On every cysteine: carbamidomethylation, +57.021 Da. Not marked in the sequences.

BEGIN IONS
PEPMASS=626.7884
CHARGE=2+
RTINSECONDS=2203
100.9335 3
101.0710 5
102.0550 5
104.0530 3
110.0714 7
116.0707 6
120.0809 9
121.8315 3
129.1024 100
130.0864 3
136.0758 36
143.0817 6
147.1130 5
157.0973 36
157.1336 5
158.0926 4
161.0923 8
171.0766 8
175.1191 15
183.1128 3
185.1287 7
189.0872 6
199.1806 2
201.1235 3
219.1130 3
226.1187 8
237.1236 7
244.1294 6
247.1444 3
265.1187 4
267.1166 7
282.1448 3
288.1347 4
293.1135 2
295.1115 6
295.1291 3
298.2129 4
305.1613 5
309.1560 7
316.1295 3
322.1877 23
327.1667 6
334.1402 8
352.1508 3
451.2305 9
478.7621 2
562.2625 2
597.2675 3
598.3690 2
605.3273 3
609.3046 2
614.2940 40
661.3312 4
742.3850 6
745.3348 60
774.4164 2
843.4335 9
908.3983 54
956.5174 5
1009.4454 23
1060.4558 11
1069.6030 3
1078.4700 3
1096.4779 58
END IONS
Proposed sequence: GVSTYMYEFR, probability 0.99
Monoisotopic mass: 1251.5594 Da
Share of listed intensity explained: 80%
Bond coverage: 8 of 9
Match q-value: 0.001
Cleavage: one end was not made by the enzyme
Assigned peaks: 175.12 is y1, 322.19 is y2, 451.23 is y3, 614.29 is y4, 745.33 is y5, 908.40 is y6, 1009.45 is y7, 1096.48 is y8, 157.10 is b2, 244.13 is b3, 158.09 is y1-NH3, 305.16 is y2-NH3, 597.27 is y4-NH3, 226.12 is b3-H2O, 327.17 is b4-H2O, 129.10 is a2, 161.09 is internal ST-CO, 171.08 is internal ST-H2O, 189.09 is internal ST, 237.12 is internal TY-CO, 265.12 is internal TY, 267.12 is internal YM-CO, 293.11 is internal YE, 295.11 is internal YM, 334.14 is internal STY-H2O, 352.15 is internal STY, 102.06 is immonium E, 104.05 is immonium M, 120.08 is immonium F, 136.08 is immonium Y

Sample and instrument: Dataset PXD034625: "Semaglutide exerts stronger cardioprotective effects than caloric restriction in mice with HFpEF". The origin of the sample is Mus musculus. Experimental condition: material: blood plasma. The peptides result from digestion with trypsin. Fragmentation technique: HCD.